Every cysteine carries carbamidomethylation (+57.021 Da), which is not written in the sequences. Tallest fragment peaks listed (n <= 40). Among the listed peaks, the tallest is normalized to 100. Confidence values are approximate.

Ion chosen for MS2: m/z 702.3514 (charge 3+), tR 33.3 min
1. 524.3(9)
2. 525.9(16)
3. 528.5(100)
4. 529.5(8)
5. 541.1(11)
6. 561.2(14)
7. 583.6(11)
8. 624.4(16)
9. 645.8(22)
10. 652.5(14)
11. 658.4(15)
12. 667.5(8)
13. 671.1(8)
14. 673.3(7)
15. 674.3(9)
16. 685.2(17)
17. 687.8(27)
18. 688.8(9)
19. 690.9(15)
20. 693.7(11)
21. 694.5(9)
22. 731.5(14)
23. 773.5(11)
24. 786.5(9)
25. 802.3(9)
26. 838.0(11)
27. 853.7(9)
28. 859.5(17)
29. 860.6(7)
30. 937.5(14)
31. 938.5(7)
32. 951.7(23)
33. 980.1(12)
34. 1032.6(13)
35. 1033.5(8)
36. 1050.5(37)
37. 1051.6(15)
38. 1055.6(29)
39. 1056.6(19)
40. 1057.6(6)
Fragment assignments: [(525.9, "b10 2+"), (528.5, "y11 2+"), (561.2, "y5"), (652.5, "b13 2+"), (671.1, "y14 2+"), (674.3, "y6"), (687.8, "b14 2+"), (731.5, "y7"), (859.5, "y9"), (860.6, "y9 isotope"), (937.5, "b9"), (951.7, "b19 2+"), (980.1, "b20 2+"), (1050.5, "b10"), (1051.6, "b10 isotope"), (1055.6, "y11"), (1056.6, "y11 isotope")]
Call: TQTAFSEDGLPVGAGLEDLGK
Posterior probability: 0.90
Modified residues: none
Monoisotopic mass: 2104.0324 Da
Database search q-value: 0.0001
From protein: NifU homolog involved in Fe-S cluster formation (B2M23_11430, A0AAC9W3I2)
Residues: 125-145
Neutral mass: 2104.032 Da

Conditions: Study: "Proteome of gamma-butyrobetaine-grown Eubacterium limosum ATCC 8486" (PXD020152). Source organism: Eubacterium limosum. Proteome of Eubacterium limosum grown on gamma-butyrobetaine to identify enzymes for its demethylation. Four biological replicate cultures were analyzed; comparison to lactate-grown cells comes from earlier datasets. Cells lysed (RIPA, urea/thiourea), TCA precipitated, reduced, alkylated, trypsin digested; online 2D LC (high-pH C18 in 8 fractions, then low-pH C18) on Orbitrap Fusion, data-dependent MS/MS. The enzyme used for digestion was trypsin. Instrument | Orbitrap Fusion. Expect fragment mass errors of up to 0.5 m/z.